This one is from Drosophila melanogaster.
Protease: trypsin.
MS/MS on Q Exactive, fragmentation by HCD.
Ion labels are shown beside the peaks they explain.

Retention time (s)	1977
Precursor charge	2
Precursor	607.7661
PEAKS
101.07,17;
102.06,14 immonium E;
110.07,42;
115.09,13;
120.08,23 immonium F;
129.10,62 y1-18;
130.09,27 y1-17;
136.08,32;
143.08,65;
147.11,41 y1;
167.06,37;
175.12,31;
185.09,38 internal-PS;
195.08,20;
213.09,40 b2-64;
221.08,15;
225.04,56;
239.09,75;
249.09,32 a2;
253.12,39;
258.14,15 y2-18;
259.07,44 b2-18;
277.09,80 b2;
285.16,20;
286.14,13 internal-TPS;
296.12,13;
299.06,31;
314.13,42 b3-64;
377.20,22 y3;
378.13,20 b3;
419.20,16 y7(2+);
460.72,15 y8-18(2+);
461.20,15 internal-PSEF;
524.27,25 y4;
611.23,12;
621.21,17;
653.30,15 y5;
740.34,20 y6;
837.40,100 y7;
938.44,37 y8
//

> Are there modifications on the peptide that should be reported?
Yes, oxidation on M1.

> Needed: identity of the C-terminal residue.
That is lysine (K).

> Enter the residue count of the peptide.
Its length is 10 residues.

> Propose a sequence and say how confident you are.
M(+15.99)ETPSEFTEK
ID confidence: 99%